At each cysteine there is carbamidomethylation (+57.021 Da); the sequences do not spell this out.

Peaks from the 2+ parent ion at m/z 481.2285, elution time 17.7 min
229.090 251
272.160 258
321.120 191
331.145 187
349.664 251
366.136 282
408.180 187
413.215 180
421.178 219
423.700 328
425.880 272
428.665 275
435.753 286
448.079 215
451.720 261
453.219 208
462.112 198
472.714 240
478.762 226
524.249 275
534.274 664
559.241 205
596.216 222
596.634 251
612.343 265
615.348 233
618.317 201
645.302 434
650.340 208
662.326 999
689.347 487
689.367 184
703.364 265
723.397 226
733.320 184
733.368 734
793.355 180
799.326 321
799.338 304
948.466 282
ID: GGNAQLMDR (confidence 0.70)
Observed mass: 960.442 Da
Matched peaks:
534.27: y(4)
662.33: y(5)
733.37: y(6)
229.09: b(3)
645.30: y(5)-NH3
524.25: b(6)-NH3
472.71: parent-NH3++

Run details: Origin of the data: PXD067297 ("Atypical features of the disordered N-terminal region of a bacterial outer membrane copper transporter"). Material from Caulobacter vibrioides NA1000 was analysed. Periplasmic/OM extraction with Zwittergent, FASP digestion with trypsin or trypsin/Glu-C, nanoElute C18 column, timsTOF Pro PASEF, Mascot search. Sample details: strain: NA1000; medium: PYE. Digestion protease: trypsin. The data come from timsTOF Pro.